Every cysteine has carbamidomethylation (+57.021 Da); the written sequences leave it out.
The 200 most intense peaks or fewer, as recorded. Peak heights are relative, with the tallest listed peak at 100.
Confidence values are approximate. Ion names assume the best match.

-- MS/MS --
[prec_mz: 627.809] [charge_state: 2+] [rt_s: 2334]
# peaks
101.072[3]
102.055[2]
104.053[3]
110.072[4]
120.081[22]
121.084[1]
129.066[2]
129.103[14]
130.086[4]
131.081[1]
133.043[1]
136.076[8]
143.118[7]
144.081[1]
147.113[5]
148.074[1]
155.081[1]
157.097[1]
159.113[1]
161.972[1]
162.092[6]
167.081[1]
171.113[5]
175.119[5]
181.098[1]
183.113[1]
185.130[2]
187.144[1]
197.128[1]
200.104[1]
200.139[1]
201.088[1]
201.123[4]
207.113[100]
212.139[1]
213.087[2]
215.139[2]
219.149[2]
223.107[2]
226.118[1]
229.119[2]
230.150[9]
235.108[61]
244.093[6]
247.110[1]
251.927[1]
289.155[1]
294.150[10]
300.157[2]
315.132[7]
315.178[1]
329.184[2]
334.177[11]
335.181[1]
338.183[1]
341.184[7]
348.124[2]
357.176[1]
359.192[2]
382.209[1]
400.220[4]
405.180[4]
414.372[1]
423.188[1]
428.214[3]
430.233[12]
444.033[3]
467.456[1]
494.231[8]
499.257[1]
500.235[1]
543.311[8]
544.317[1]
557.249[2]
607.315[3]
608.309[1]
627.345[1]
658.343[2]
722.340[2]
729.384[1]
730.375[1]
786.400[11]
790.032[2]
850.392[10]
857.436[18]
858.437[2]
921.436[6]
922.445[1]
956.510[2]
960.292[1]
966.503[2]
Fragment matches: 147.113 [y1], 294.150 [y2], 423.188 [y3], 494.231 [y4], 607.315 [y5], 722.340 [y6], 850.392 [y8], 921.436 [y9], 235.108 [b2], 334.177 [b3], 129.103 [y1-H2O], 130.086 [y1-NH3], 230.150 [y2-CH4SO], 359.192 [y3-CH4SO], 405.180 [y3-H2O], 430.233 [y4-CH4SO], 543.311 [y5-CH4SO], 658.343 [y6-CH4SO], 729.384 [y7-CH4SO], 786.400 [y8-CH4SO], 857.436 [y9-CH4SO], 956.510 [y10-CH4SO], 207.113 [a2], 101.072 [internal AG-CO], 129.066 [internal AG], 143.118 [internal VA-CO], 171.113 [internal VA], 185.130 [internal IA], 200.104 [internal AGA], 201.088 [internal AE], 201.123 [internal DI-CO], 229.119 [internal DI], 244.093 [internal GAD], 300.157 [internal ADI], 315.132 [internal AGAD], 348.124 [internal AEM[Oxidation]], 357.176 [internal GADI], 102.055 [immonium E], 104.053 [immonium M], 120.081 [immonium F], 121.084 [immonium F M+1], 335.181 [b3 M+1], 544.317 [y5-CH4SO M+1], 858.437 [y9-CH4SO M+1], 922.445 [y9 M+1]
Top candidate: SFVAGADIAEM[Oxidation]K
Assignment confidence: confident
Calculated mass: 1253.5962 Da
Bonds covered: 9 of 11
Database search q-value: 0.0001

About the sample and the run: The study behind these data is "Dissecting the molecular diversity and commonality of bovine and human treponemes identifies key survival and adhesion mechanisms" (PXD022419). Sample conditions: material: cell pellet. Protein cleavage by trypsin. The instrument was Q Exactive.